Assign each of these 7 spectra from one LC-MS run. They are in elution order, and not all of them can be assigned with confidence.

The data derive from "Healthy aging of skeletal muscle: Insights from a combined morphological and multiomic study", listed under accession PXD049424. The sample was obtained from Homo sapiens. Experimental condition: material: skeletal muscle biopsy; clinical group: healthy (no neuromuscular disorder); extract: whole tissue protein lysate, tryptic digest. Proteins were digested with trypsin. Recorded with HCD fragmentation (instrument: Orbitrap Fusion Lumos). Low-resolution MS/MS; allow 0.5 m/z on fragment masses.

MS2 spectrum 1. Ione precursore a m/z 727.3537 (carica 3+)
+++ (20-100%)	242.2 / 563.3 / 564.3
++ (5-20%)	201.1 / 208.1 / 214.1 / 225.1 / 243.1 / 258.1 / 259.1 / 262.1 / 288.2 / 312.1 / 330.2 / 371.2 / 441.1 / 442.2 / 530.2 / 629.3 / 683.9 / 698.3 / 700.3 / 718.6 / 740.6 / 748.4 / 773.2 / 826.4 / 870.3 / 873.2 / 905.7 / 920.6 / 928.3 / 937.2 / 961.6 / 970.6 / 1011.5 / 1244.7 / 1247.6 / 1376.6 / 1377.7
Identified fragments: 563.3 is y5, 698.3 is y6, 826.4 is y7, 1011.5 is y9, 905.7 is y17^2, 242.2 is b2, 442.2 is b4, 700.3 is b6, 258.1 is y2-H2O, 225.1 is b2-NH3, 214.1 is a2, 870.3 is b8 or y16^2, 564.3 is y5 13C
Match: LQEAEEAVEAVNAKC[+31.9898]SSLEK
How sure: unlikely

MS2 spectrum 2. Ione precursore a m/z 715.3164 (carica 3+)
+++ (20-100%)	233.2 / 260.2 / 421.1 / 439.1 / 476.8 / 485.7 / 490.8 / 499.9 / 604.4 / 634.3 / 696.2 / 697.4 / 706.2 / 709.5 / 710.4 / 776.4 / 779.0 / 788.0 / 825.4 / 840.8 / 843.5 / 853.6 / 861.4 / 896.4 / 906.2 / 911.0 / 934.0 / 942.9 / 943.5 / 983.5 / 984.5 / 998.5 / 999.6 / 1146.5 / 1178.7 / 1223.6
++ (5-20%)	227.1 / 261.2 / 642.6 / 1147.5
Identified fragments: 260.2 is y2, 710.4 is y6, 825.4 is y7, 896.4 is y8, 983.5 is y9, 1146.5 is y10, 642.6 is y11^2, 853.6 is y14^2, 439.1 is b4, 861.4 is b7, 998.5 is b8, 499.9 is b8^2, 942.9 is b16^2, 227.1 is b2-H2O, 421.1 is b4-H2O, 696.2 is b6-H2O, 788.0 is b14-H2O^2, 934.0 is b16-H2O^2, 709.5 is p-H2O^3, 984.5 is y9 13C, 1147.5 is y10 13C
Match: EN[+0.9840]GHFQFHYSADGTYELK
How sure: probable
Modifications: deamidation on N2
Theoretical neutral mass: 2142.9283 Da
Mass error: -0.4 ppm
Cleavages seen: 8 of 17
Taxon: Homo sapiens

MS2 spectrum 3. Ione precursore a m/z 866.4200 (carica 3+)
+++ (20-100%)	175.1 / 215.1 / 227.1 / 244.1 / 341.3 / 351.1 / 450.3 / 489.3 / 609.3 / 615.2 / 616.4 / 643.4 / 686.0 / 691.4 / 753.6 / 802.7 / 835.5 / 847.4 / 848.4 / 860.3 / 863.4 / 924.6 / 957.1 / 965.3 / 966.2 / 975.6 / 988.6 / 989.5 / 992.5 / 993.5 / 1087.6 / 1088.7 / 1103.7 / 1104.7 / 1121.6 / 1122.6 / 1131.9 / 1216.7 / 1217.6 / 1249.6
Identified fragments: 175.1 is y1, 489.3 is y3, 863.4 is y7, 992.5 is y8, 1121.6 is y9, 1249.6 is y10, 988.6 is b10, 1087.6 is b11, 1216.7 is b12, 609.3 is b12^2, 860.3 is p-H2O^3, 989.5 is b10 13C, 993.5 is y8 13C
Match: DGGSPIKGYIVEMQEEGTTDWKR with an M+1 precursor
How sure: probable
Modifications: none
Theoretical neutral mass: 2595.2275 Da
Cleavages seen: 9 of 22
Taxon: Homo sapiens

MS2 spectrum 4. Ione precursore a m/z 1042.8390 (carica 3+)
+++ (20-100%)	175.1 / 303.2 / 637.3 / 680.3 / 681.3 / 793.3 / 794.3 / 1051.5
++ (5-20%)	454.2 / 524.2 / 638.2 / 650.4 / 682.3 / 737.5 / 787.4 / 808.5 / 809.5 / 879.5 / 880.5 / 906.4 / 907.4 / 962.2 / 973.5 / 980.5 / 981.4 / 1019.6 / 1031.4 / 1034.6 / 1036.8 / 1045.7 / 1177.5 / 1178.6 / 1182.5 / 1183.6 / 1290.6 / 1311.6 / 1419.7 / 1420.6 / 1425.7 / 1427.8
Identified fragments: 175.1 is y1, 303.2 is y2, 454.2 is y3, 680.3 is y5, 793.3 is y6, 906.4 is y7, 1019.6 is y8, 524.2 is b5, 637.3 is b6, 1177.5 is b11, 1290.6 is b12, 1031.4 is b10-H2O, 787.4 is b15-H2O^2, 1045.7 is b20-H2O^2, 1036.8 is p-H2O^3, 638.2 is b6 13C, 681.3 is y5 13C, 794.3 is y6 13C
Match: DGVHDIPEDAQLETAENSSVIIIPEC[+47.9847]KR
How sure: possible

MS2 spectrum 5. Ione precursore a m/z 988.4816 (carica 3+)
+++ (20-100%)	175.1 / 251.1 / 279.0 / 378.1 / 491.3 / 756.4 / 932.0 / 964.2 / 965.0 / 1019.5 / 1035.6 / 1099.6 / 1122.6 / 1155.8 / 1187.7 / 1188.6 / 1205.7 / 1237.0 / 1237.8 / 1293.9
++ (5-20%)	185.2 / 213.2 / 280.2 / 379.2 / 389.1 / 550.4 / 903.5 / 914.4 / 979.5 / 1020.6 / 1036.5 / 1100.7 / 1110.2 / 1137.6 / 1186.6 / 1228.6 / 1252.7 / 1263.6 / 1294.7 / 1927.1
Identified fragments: 175.1 is y1, 389.1 is y3, 756.4 is y6, 903.5 is y7, 1099.6 is y9, 550.4 is y9^2, 1186.6 is y10, 964.2 is y17^2, 1187.7 is y20^2, 1237.0 is y21^2, 1293.9 is y22^2, 279.0 is b2, 378.1 is b3, 491.3 is b4, 1019.5 is b8-H2O, 1205.7 is b21-H2O^2, 251.1 is a2, 379.2 is b3 13C, 1020.6 is b8-H2O 13C, 1100.7 is y9 13C
Match: DYVIVTW[+31.9898]KPPNTTTESPVM[+15.9949]GYFVDR
How sure: unlikely

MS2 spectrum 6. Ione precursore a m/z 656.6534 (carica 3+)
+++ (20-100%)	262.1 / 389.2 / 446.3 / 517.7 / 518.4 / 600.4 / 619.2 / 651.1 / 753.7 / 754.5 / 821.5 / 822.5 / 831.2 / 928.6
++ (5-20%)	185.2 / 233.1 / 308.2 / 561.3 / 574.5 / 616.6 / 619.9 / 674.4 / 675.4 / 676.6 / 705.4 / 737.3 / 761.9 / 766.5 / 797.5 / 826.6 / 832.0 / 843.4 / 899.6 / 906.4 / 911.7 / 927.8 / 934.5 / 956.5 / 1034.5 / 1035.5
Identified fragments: no ion series assigned
Match: none found

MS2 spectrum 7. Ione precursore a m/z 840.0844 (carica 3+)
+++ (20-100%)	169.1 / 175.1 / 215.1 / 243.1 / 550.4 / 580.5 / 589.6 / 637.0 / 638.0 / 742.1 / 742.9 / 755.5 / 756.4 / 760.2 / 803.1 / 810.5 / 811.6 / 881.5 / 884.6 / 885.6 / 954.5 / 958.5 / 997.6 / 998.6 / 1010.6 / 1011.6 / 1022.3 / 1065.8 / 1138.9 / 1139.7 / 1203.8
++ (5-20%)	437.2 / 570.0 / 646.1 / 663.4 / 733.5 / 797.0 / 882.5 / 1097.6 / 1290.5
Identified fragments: no ion series assigned
Match: no peptide assigned